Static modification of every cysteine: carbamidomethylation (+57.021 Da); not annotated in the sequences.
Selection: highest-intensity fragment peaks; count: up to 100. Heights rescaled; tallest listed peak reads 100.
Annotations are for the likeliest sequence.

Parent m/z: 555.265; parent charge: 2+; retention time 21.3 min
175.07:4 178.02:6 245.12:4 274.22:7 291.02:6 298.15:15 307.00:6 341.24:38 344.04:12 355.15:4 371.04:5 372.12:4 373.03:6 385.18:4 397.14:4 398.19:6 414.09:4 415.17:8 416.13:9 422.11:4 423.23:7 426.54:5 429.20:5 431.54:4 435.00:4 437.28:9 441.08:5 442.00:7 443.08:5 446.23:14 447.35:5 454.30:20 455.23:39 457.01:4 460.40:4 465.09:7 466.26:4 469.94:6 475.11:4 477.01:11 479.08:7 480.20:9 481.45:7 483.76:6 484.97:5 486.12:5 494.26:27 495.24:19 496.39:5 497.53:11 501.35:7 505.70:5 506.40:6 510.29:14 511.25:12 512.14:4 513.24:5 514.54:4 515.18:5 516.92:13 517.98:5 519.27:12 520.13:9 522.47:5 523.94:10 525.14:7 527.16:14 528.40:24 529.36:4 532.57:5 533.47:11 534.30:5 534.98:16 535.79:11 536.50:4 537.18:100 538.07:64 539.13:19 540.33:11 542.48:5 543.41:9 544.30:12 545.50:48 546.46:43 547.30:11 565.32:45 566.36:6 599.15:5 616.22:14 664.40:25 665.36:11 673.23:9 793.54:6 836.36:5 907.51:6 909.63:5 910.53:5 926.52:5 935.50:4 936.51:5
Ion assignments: 274.22 is y2; 437.28 is y3; 494.26 is y4; 565.32 is y5; 664.40 is y6; 907.51 is y8; 454.30 is y8++; 446.23 is b4; 616.22 is b6; 673.23 is b7; 836.36 is b8; 935.50 is b9; 429.20 is b4-NH3; 527.16 is b5-H2O; 447.35 is b4 isotope; 566.36 is y5 isotope; 665.36 is y6 isotope
Suggested sequence: SDNEVAGYVR (0.99)
Modified residues: none
Bonds covered: 7 of 9
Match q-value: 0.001
Protein match: Carboxypeptidase (CPVL, A0A0D9RPG1)
Measured neutral mass: 1108.515 Da

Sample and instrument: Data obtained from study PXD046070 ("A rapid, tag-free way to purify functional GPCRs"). The sample is from Chlorocebus aethiops. Conditions of this sample: material: affinity-purified beta2 adrenergic receptor fractions, gel band; treatment: Galpha C-terminal peptide affinity purification. The proteins underwent trypsin digestion. Fragmentation: CID; instrument: Orbitrap Fusion. The fragment scans are low resolution (about ±0.5 m/z).